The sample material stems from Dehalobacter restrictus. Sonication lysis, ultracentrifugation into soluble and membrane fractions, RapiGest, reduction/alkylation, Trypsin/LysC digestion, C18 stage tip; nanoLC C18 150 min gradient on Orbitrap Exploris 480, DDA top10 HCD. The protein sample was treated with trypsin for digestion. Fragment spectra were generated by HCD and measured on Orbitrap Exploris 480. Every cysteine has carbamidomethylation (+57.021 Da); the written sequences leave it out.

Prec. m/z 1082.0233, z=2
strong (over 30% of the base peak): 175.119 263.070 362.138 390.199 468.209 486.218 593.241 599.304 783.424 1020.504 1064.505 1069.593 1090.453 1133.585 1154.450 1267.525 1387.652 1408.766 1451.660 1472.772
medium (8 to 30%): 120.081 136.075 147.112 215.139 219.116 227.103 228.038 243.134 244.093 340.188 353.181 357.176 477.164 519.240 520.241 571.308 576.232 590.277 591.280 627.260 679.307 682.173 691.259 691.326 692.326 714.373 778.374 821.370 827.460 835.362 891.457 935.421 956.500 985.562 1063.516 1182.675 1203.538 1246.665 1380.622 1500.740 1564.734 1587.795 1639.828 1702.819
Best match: ELQDIIAILGM[Oxidation]DELSEDDK
Confidence in the match: 99%
PTMs: oxidation on M11
Chemical formula: C91H151N21O37S
Calculated monoisotopic mass: 2162.0300 Da
Precursor mass error: +0.9 ppm
Bonds covered: 10 of 18
From protein: ATP synthase subunit beta (atpD, A0A857DMA9)
Assignments: y1 at 147.11, a2 at 215.14, b2 at 243.13, b3-H2O at 353.18, int(LQD) at 357.18, b4-H2O at 468.21, b4 at 486.22, a5 at 571.31, y5 at 593.24, b5 at 599.30, b7 at 783.42, y7 at 835.36, y10-CH4SO at 1090.45, y10 at 1154.45, y11-CH4SO at 1203.54, y11 at 1267.53, y12 at 1380.62, y13-CH4SO at 1387.65, y13 at 1451.66, y14-CH4SO at 1500.74, y14 at 1564.73, b15-H2O at 1639.83